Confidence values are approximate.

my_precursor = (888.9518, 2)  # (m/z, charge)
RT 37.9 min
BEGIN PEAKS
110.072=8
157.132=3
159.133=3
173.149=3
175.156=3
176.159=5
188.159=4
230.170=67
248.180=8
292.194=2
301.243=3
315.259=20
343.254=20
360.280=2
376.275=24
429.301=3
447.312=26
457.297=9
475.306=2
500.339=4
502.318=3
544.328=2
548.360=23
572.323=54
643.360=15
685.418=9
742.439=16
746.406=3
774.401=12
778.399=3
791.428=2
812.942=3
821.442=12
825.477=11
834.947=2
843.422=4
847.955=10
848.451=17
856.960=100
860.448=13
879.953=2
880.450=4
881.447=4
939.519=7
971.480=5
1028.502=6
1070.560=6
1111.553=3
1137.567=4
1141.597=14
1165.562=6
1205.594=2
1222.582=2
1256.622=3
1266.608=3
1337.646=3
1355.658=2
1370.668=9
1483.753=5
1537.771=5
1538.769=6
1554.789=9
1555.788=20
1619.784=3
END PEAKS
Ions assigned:
- 376.275: y1
- 447.312: y2
- 548.360: y3
- 685.418: y4
- 742.439: y5
- 1205.594: y9
- 343.254: b1
- 457.297: b2
- 572.323: b3
- 643.360: b4
- 774.401: b5
- 825.477: y6-CH4SO
- 939.519: y7-CH4SO
- 1070.560: y8-CH4SO
- 1141.597: y9-CH4SO
- 1256.622: y10-CH4SO
- 1370.668: y11-CH4SO
- 971.480: b7-CH4SO
- 1028.502: b8-CH4SO
- 1165.562: b9-CH4SO
- 1266.608: b10-CH4SO
- 1337.646: b11-CH4SO
- 315.259: a1
- 429.301: a2
- 544.328: a3
- 746.406: a5
- 856.960: parent-CH4SO(2+)
- 879.953: parent-H2O(2+)
- 880.450: parent-NH3(2+)
- 110.072: immonium H
- 230.170: intact tag
Candidate: (tmt)-INDAMNM(ox)GHTAK(tmt) - 0.95
Mass error: -9.8 ppm
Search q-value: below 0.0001
Protein match: Ubiquinone biosynthesis protein (COQ9, A0A9L0R204)
Protein positions: 265-276
Observed mass: 1775.889 Da
Residues the ladder does not order: N6-M7

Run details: The origin of the sample is Equus caballus. The study asks which molecular changes drive myofibrillar myopathy (MFM) in Warmblood horses. Gluteus medius biopsies from 5 MFM and 4 control Warmblood horses were profiled by TMT10 quantitative proteomics alongside a separate mRNA-seq dataset. Sample details: strain: Warmblood; material: gluteus medius muscle; mixed groups: myofibrillar myopathy and control horses in one TMT10 set; extract: RIPA buffer protein extract, tryptic peptides. Proteins were proteolysed with trypsin. Measurements were performed with Q Exactive HF as the instrument.